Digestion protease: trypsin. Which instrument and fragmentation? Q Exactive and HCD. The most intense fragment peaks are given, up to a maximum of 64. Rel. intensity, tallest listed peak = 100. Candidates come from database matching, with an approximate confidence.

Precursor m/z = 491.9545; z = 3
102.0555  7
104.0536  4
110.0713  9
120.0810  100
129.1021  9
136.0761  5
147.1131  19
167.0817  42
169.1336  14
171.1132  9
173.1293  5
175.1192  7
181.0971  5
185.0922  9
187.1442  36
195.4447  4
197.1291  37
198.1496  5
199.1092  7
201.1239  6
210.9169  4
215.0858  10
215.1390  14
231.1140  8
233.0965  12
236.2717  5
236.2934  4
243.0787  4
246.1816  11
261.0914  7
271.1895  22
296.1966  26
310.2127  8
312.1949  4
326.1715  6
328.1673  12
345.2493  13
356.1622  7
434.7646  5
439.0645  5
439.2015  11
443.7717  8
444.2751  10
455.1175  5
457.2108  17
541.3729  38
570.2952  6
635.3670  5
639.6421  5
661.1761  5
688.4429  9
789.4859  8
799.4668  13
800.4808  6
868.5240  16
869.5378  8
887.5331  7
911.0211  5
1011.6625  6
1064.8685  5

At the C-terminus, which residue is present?
Lysine (K).

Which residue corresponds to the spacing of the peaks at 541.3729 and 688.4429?
Here the gap is 147.0700, a match for phenylalanine (F) with its residue mass of 147.0684.

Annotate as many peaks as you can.
y1 +K: 147.1131
y2 +V: 246.1816
y3 +V: 345.2493
y3^2: 173.1293
y5 +PV: 541.3729
y5^2: 271.1895
y6 +F: 688.4429
y7 +T: 789.4859
y8^2 +P: 443.7717
b2 +EM: 261.0914
y1-H2O: 129.1021
y8-H2O: 868.5240
y8-H2O^2: 434.7646
b2-H2O: 243.0787
b3-H2O: 356.1622
b4-H2O: 457.2108
b5-H2O: 570.2952
a1: 102.0555
a2: 233.0965
internal PV-CO: 169.1336
internal PT-CO: 171.1132
internal PT-H2O: 181.0971
internal LT-CO: 187.1442
internal PV: 197.1291
internal PT: 199.1092
internal LT: 215.1390
internal PVV: 296.1966
internal TLP: 312.1949
immonium M: 104.0536
immonium F: 120.0810

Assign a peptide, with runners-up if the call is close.
EMLTLPTFPVVVK - firm, 99%

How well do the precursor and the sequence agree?
Calculation gives m/z 491.9510, hence an error of +7.0 ppm.